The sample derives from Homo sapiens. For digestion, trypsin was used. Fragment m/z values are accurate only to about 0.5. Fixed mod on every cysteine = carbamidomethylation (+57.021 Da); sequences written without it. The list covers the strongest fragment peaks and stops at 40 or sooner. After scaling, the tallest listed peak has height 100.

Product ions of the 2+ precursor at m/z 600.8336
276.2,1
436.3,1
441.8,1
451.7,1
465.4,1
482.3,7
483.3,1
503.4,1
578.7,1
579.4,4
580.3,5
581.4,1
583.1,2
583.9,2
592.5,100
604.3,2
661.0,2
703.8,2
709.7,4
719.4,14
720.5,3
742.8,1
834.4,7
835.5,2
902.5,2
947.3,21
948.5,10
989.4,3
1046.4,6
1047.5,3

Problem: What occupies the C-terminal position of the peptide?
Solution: R (arginine).

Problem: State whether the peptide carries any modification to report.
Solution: Yes. Mods: an acetaldehyde adduct on the N-terminus.

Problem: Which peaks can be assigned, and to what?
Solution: y(2) (276.2) | y(5) (604.3) | y(6) (719.4) | y(7) (834.4) | y(8) (947.3) | y(9) (1046.4) | b(4) (482.3) | b(5)-H2O (579.4) | b(5)-NH3 (580.3) | b(4) 13C (483.3) | b(5)-NH3 13C (581.4) | y(6) 13C (720.5) | y(7) 13C (835.5) | y(8) 13C (948.5) | y(9) 13C (1047.5)

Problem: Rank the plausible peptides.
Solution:
* [Delta:H(2)C(2)]-KVIDDTNITR [highly likely]

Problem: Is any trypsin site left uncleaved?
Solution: 1; cleavage was missed after K1.

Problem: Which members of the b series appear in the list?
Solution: b4.